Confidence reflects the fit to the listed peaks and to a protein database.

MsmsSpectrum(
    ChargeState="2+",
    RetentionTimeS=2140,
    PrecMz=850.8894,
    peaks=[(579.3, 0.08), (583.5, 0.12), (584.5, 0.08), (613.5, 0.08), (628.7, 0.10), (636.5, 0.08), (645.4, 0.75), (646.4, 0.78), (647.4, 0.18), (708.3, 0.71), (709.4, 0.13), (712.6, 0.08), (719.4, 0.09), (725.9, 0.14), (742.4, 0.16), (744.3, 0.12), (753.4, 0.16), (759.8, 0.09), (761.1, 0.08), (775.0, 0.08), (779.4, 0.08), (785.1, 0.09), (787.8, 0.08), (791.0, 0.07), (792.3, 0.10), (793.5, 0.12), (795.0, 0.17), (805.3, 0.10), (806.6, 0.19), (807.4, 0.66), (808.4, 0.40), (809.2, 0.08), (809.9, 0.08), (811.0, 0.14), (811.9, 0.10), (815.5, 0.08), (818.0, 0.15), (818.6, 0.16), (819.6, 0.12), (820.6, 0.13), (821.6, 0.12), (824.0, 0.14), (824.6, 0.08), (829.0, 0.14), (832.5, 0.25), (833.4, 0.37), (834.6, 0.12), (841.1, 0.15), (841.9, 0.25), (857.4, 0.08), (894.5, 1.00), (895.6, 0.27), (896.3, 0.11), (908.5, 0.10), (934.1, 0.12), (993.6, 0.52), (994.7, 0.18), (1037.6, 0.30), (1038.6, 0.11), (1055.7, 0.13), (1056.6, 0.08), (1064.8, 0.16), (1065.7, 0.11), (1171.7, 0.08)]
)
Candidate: [Gln->pyro-Glu]-QNADPQAVTM[Oxidation]PATETK
Match probability: 0.90
Next best: none in contention
PTMs: cyclisation to pyroglutamate on the N-terminus and oxidation on M10; Chemical formula: C70H113N19O28S; Precursor mass error: -4.7 ppm; Share of listed intensity explained: 51%; Neutral mass: 1699.764 Da; Order not shown by the fragments: Q1-D4, P5-A7, P11-K16
Assignments:
m/z 646.4: y6
m/z 793.5: y7
m/z 894.5: y8
m/z 993.6: y9
m/z 645.4: y12^2
m/z 708.3: b7
m/z 807.4: b8
m/z 908.5: b9
m/z 636.5: y12-H2O^2
m/z 779.4: a8
m/z 841.9: parent-H2O^2
m/z 647.4: y6 13C
m/z 709.4: b7 13C
m/z 808.4: b8 13C
m/z 895.6: y8 13C
m/z 994.7: y9 13C

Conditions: Species: Homo sapiens. Proteins were proteolysed with trypsin. The instrument in this experiment was LTQ Orbitrap Velos; ions were fragmented by CID. Fragments were measured at unit resolution, so match them within 0.5 m/z.